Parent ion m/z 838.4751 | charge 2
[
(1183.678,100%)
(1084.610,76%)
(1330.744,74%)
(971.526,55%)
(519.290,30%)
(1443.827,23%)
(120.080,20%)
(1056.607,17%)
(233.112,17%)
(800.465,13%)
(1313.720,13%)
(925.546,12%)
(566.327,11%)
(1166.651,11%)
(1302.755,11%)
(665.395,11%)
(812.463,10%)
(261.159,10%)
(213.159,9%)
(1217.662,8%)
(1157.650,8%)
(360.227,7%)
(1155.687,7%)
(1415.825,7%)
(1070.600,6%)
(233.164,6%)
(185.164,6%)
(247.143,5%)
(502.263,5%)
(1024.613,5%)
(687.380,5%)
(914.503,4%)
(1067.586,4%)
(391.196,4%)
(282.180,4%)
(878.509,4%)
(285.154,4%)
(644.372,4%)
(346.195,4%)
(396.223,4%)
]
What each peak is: 233.11 [y2], 346.20 [y3], 1157.65 [y11], 519.29 [b4], 687.38 [b6], 800.47 [b7], 914.50 [b8], 971.53 [b9], 1084.61 [b10], 1183.68 [b11], 1330.74 [b12], 1443.83 [b13], 502.26 [b4-17], 1067.59 [b10-17], 1166.65 [b11-17], 1313.72 [b12-17], 1155.69 [a11], 1302.76 [a12], 1415.83 [a13], 185.16 [internal IV-28], 213.16 [internal IV], 233.16 [internal FL-28], 247.14 [internal VF], 261.16 [internal FL], 282.18 [internal LPA], 285.15 [internal ING], 360.23 [internal IVF], 391.20 [internal NYL], 396.22 [internal PAIN], 566.33 [internal PAINGI], 120.08 [imm F]
Proposed peptide: KNYLPAINGIVFLVD
Est. probability: 99%
Other possibilities: none
Elemental formula: C80H126N18O21
Calculated monoisotopic mass: 1674.9345 Da
Precursor error: +0.7 ppm
Backbone bonds with an ion: 9 of 14
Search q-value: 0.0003
Precursor neutral mass: 1674.936 Da

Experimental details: Biological source: Bos taurus. The analysis was done without digesting the sample with a protease.